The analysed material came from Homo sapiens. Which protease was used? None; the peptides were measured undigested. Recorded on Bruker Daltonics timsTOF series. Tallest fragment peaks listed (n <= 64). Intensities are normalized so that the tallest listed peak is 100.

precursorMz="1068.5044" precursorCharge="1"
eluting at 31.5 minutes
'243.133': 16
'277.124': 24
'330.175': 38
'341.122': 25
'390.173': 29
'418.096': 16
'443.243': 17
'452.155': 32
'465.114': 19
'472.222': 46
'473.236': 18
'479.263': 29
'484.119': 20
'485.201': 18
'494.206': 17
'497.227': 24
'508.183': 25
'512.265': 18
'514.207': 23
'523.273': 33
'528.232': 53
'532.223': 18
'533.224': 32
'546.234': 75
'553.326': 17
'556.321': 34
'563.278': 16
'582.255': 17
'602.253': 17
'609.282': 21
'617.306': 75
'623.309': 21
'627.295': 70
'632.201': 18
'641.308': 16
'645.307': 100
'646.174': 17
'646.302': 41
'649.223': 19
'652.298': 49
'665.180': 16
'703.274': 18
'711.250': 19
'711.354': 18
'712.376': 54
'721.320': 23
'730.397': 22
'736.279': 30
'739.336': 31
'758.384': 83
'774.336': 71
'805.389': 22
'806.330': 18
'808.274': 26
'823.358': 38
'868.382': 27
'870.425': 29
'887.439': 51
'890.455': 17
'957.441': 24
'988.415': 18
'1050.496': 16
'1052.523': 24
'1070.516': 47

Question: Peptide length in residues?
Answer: 9 residues long.

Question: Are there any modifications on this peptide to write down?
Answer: Negative.

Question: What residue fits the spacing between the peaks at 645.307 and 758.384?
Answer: The observed gap, 113.077, agrees with the residue mass of leucine or isoleucine (L/I), 113.084.

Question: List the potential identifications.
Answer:
* LSDTEVLEY (99%)

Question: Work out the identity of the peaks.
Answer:
443.243,int TEVL
523.273,y4
528.232,b5-H2O
546.234,b5
617.306,a6
627.295,b6-H2O
645.307,b6
646.302,b6 isotope
652.298,y5
730.397,a7
758.384,b7
868.382,y7
887.439,b8
1050.496,precursor-H2O

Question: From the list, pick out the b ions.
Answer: b5, b6, b7 and b8.

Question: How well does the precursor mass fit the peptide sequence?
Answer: Expected m/z 1068.5095; deviation -4.8 ppm.

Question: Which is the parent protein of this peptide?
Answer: Inositol polyphosphate multikinase (IPMK, Q8NFU5), residues 283 to 291.